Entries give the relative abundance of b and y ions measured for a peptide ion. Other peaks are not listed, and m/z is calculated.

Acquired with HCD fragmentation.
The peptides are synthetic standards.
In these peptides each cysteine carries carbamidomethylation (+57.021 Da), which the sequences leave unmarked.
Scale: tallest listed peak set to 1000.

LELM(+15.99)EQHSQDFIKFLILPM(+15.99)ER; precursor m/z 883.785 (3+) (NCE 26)
175.119  111 (y1) | 243.134  333 (b2) | 356.218  111 (b3) | 503.253  111 (b4) | 548.250  889 (y4) | 581.836  444 (y9^2)
614.269  444 (b10^2) | 632.296  56 (b5) | 638.378  56 (y10^2) | 661.334  778 (y5) | 687.803  278 (b11^2) | 711.913  222 (y11^2)
744.345  111 (b12^2) | 760.355  56 (b6) | 774.418  1000 (y6) | 808.393  111 (b13^2) | 876.971  167 (y14^2) | 881.927  722 (b14^2)
887.502  778 (y7) | 897.413  111 (b7) | 938.469  444 (b15^2) | 945.501  278 (y15^2) | 995.011  167 (b16^2) | 1009.530  111 (y16^2)
1034.570  1000 (y8) | 1051.553  167 (b17^2) | 1074.051  167 (y17^2) | 1147.569  111 (y18^2) | 1162.665  278 (y9) | 1204.111  56 (y19^2)
1227.531  222 (b10) | 1374.599  278 (b11) | 1487.683  556 (b12)

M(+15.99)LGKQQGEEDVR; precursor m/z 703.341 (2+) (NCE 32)
175.119  110 (y1) | 261.127  210 (b2) | 274.187  1000 (y2) | 318.148  80 (b3) | 389.214  40 (y3) | 446.243  40 (b4)
480.723  20 (y8^2) | 518.257  70 (y4) | 544.770  70 (y9^2) | 573.281  250 (y10^2) | 574.302  50 (b5) | 629.823  60 (y11^2)
647.299  40 (y5) | 702.360  50 (b6) | 704.321  290 (y6) | 832.380  270 (y7) | 960.438  370 (y8) | 1088.533  80 (y9)
1132.494  150 (b10) | 1145.555  280 (y10) | 1231.562  20 (b11) | 1258.639  20 (y11)

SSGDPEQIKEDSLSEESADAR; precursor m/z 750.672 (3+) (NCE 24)
175.071  270 (b2) | 175.119  20 (y1) | 232.093  50 (b3) | 246.156  280 (y2) | 347.120  440 (b4) | 361.183  60 (y3)
389.172  20 (y7^2) | 432.220  110 (y4) | 432.688  70 (y8^2) | 444.173  20 (b5) | 489.230  30 (y9^2) | 519.252  310 (y5)
536.251  10 (b10^2) | 573.215  60 (b6) | 593.765  30 (b11^2) | 637.281  80 (b12^2) | 648.295  390 (y6) | 693.823  120 (b13^2)
701.274  70 (b7) | 718.829  180 (y13^2) | 737.339  80 (b14^2) | 775.371  100 (y14^2) | 777.337  300 (y7) | 801.860  60 (b15^2)
814.358  150 (b8) | 839.400  60 (y15^2) | 864.369  640 (y8) | 866.381  110 (b16^2) | 903.921  50 (y16^2) | 909.897  30 (b17^2)
952.448  1000 (y17^2) | 977.453  60 (y9) | 1002.929  40 (b19^2) | 1009.961  60 (y18^2) | 1038.472  310 (y19^2) | 1064.485  60 (y10)
1071.495  10 (b10) | 1081.988  20 (y20^2) | 1179.512  30 (y11) | 1186.522  30 (b11) | 1273.554  60 (b12) | 1308.555  30 (y12)
1386.638  50 (b13) | 1436.650  10 (y13) | 1473.670  10 (b14)

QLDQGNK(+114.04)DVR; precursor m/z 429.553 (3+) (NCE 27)
175.119  210 (y1) | 242.150  50 (b2) | 274.187  1000 (y2) | 316.180  110 (y4^2) | 357.177  130 (b3) | 373.201  200 (y5^2)
389.214  600 (y3) | 401.712  300 (y6^2) | 465.741  60 (y7^2) | 523.255  320 (y8^2) | 579.797  90 (y9^2) | 631.352  200 (y4)
656.300  30 (b6) | 745.395  90 (y5) | 802.417  350 (y6)

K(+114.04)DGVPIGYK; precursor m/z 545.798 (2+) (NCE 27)
147.113  130 (y1) | 310.176  70 (y2) | 358.172  260 (b2) | 367.198  260 (y3) | 415.194  30 (b3) | 514.262  420 (b4)
577.334  1000 (y5) | 676.403  60 (y6) | 724.399  120 (b6) | 733.424  620 (y7) | 781.420  80 (b7) | 848.451  380 (y8)
944.484  120 (b8)